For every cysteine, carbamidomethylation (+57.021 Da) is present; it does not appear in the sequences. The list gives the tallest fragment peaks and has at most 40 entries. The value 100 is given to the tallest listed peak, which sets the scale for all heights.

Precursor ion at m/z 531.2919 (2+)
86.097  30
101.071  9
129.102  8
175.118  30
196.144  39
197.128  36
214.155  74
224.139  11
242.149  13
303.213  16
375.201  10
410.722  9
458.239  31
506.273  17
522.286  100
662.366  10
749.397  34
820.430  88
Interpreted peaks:
y2 303.213
y5 662.366
y6 749.397
y6 2+ 375.201
y7 820.430
y7 2+ 410.722
b2 242.149
b8 2+ 458.239
y1-H2O 129.102
b2-H2O 224.139
a1 101.071
a2 214.155
precursor-H2O 2+ 522.286
Imm-L/I 86.097
Best match: QIASMLDRK
P(correct): 99%
Alternative assignments: nothing close
Molecular formula: C44H80N14O14S | Precursor error: -0.6 ppm | Matched intensity: 79% | Residues the ladder does not order: Q1-I2, M5-D7

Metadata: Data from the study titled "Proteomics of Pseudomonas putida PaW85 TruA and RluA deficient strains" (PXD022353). The sample was taken from Pseudomonas putida KT2440. Conditions of this sample: strain: PaW85 (KT2440 isogenic); material: whole cells; genotype: wild type; medium: M9 glucose + casamino acids; time: mid-log phase. Proteins were subjected to digestion with trypsin. Spectrometer: LTQ Orbitrap XL.